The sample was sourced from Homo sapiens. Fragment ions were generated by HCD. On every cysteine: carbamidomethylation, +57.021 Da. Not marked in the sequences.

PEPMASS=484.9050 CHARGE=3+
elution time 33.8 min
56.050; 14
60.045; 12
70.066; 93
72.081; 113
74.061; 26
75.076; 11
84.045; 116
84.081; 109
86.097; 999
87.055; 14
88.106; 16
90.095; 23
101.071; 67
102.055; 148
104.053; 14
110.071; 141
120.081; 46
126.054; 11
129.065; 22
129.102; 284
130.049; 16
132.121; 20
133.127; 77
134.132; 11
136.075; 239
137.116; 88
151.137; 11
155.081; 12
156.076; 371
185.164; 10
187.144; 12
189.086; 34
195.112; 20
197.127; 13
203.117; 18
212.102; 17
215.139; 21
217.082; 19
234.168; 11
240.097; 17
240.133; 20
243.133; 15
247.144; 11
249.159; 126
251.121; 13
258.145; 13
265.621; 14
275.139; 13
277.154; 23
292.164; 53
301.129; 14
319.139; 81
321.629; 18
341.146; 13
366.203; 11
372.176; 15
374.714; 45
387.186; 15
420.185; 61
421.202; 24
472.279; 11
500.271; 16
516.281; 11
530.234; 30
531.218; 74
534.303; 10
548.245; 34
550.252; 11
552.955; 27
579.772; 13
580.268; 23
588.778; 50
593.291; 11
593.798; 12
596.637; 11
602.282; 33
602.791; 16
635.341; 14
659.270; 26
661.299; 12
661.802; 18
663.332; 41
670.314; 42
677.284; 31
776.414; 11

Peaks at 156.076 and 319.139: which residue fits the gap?
A difference of 163.063 is observed; it matches tyrosine (Y), residue mass 163.063.

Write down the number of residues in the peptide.
The peptide is 11 residues long.

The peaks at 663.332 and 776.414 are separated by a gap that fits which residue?
The residue mass of leucine or isoleucine (L/I) is 113.084, which matches the gap of 113.082.

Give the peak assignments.
mz,ion
86.10,immonium L/I
156.08,y1
136.08,immonium Y
102.06,immonium E
110.07,immonium H
249.16,a2
84.05,immonium E-H2O
84.08,immonium K-NH3
319.14,y2
531.22,y4-NH3
101.07,immonium Q
420.19,y3
292.16,int YK
588.78,y9^2+
670.31,y10^2+
663.33,b5
548.25,y4
677.28,y5
530.23,y4-H2O
659.27,y5-H2O
74.06,immonium T
580.27,y9-NH3^2+
277.15,b2
215.14,int EL-CO
240.13,int KE-H2O
661.80,y10-NH3^2+
500.27,int KEEL
372.18,int EEL
387.19,int KEE
243.13,int EL
265.62,y4-H2O^2+
301.13,y2-H2O
635.34,a5
258.15,int KE
579.77,y9-H2O^2+
661.30,y10-H2O^2+
776.41,b6
550.25,int YKEE
516.28,b4-H2O

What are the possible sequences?
LYKEELEQTYH
Posterior probability: 0.99